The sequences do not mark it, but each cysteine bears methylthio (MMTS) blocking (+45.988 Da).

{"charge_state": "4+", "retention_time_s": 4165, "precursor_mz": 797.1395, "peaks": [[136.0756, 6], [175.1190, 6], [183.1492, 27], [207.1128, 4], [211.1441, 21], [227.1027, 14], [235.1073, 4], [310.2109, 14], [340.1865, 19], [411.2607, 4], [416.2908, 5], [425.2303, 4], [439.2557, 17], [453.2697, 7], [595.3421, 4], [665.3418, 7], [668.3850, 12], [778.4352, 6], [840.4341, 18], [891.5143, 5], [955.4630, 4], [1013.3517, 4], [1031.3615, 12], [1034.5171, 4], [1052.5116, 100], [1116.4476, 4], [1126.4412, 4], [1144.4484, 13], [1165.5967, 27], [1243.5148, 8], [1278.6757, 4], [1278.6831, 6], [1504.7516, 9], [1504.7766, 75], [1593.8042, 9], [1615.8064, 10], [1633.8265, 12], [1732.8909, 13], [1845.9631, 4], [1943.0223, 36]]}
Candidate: YASICQM[Oxidation]N[Deamidated]GIVPIVEPEILPDGDHDLKR (confidence 0.85)
PTMs: oxidation on M7 and deamidation on N8; Calculated monoisotopic mass: 3184.5243 Da; Precursor mass error: +1.4 ppm; Bond coverage: 15 of 27; Precursor neutral mass: 3184.529 Da
Peaks accounted for: 136.0756 is immonium Y | 175.1190 is y1+ | 183.1492 is int PI-CO | 207.1128 is a2+ | 211.1441 is int PI | 227.1027 is int EP | 235.1073 is b2+ | 310.2109 is int IVP | 340.1865 is int PEI | 439.2557 is int PIVE | 453.2697 is int PEIL | 668.3850 is y5+ | 840.4341 is y7+ | 955.4630 is y8+ | 1013.3517 is b9-H2O+ | 1031.3615 is b9+ | 1052.5116 is y9+ | 1116.4476 is a10+ | 1126.4412 is b10-H2O+ | 1144.4484 is b10+ | 1165.5967 is y10+ | 1243.5148 is b11+ | 1278.6831 is y11+ | 1504.7766 is y13+ | 1615.8064 is y14-H2O+ | 1633.8265 is y14+ | 1732.8909 is y15+ | 1845.9631 is y16+ | 1943.0223 is y17+

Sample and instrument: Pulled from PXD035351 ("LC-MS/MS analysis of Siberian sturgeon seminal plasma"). The sample was prepared from Acipenser baerii. Proteins were cut into peptides with trypsin. Instrument for these spectra: Orbitrap Exploris 480.